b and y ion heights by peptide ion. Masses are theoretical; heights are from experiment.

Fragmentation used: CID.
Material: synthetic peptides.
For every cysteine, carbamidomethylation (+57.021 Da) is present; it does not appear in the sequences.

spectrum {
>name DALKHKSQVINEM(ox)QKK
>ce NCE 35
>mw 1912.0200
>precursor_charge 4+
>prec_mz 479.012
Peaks
MZ 147.113 INT 2 = y1
MZ 187.071 INT 4 = b2
MZ 275.655 INT 9 = y4^2
MZ 300.155 INT 2 = b3
MZ 340.176 INT 2 = y5^2
MZ 347.206 INT 19 = b6^2
MZ 374.221 INT 4 = b10^3
MZ 390.722 INT 7 = b7^2
MZ 397.197 INT 6 = y6^2
MZ 403.266 INT 6 = y3
MZ 407.548 INT 2 = y10^3
MZ 412.235 INT 6 = b11^3
MZ 428.250 INT 6 = b4
MZ 450.247 INT 100 = y11^3
MZ 453.739 INT 17 = y7^2
MZ 454.751 INT 20 = b8^2
MZ 495.933 INT 48 = y12^3
MZ 503.273 INT 13 = y8^2
MZ 504.285 INT 19 = b9^2
MZ 538.631 INT 19 = y13^3
MZ 546.947 INT 20 = b14^3
MZ 550.302 INT 9 = y4
MZ 560.827 INT 11 = b10^2
MZ 565.309 INT 6 = b5
MZ 567.303 INT 17 = y9^2
MZ 576.326 INT 19 = y14^3
MZ 589.645 INT 24 = b15^3
MZ 600.005 INT 11 = y15^3
MZ 610.819 INT 37 = y10^2
MZ 617.849 INT 11 = b11^2
MZ 674.866 INT 7 = y11^2
MZ 679.344 INT 6 = y5
MZ 682.370 INT 15 = b12^2
MZ 693.404 INT 4 = b6
MZ 743.396 INT 13 = y12^2
MZ 755.888 INT 2 = b13^2
MZ 793.387 INT 6 = y6
MZ 819.917 INT 4 = b14^2
MZ 906.471 INT 2 = y7
}

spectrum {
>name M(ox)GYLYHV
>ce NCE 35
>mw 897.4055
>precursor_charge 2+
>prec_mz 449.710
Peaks
MZ 205.064 INT 6 = b2
MZ 255.145 INT 4 = y2
MZ 347.682 INT 1 = y5^2
MZ 368.127 INT 15 = b3
MZ 376.192 INT 18 = y6^2
MZ 391.171 INT 13 = b6^2
MZ 418.208 INT 100 = y3
MZ 481.212 INT 2 = b4
MZ 531.293 INT 20 = y4
MZ 644.275 INT 2 = b5
MZ 694.356 INT 9 = y5
MZ 751.377 INT 6 = y6
MZ 781.334 INT 3 = b6
}

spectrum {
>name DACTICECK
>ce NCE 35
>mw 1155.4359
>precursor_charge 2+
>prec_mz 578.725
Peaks
MZ 187.071 INT 3 = b2
MZ 307.143 INT 9 = y2
MZ 347.102 INT 21 = b3
MZ 436.186 INT 13 = y3
MZ 448.150 INT 9 = b4
MZ 485.693 INT 100 = y7^2
MZ 521.212 INT 5 = y8^2
MZ 561.234 INT 26 = b5
MZ 596.217 INT 65 = y4
MZ 709.301 INT 26 = y5
MZ 721.264 INT 8 = b6
MZ 810.348 INT 56 = y6
MZ 850.307 INT 5 = b7
MZ 970.379 INT 15 = y7
MZ 1010.338 INT 9 = b8
}

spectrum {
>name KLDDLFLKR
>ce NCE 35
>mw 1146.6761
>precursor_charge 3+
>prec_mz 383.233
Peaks
MZ 175.119 INT 3 = y1
MZ 208.653 INT 3 = y3^2
MZ 282.187 INT 9 = y4^2
MZ 303.214 INT 8 = y2
MZ 338.729 INT 100 = y5^2
MZ 357.213 INT 1 = b3
MZ 396.242 INT 9 = y6^2
MZ 416.298 INT 20 = y3
MZ 453.756 INT 28 = y7^2
MZ 472.240 INT 16 = b4
MZ 510.298 INT 54 = y8^2
MZ 563.366 INT 6 = y4
MZ 585.324 INT 4 = b5
MZ 732.393 INT 2 = b6
}

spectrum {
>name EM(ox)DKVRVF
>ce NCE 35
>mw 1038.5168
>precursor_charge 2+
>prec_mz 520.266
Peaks
MZ 324.713 INT 40 = y5^2
MZ 382.227 INT 20 = y6^2
MZ 388.192 INT 20 = b6^2
MZ 421.256 INT 100 = y3
MZ 437.726 INT 80 = b7^2
MZ 455.744 INT 60 = y7^2
MZ 648.419 INT 40 = y5
MZ 763.446 INT 60 = y6
}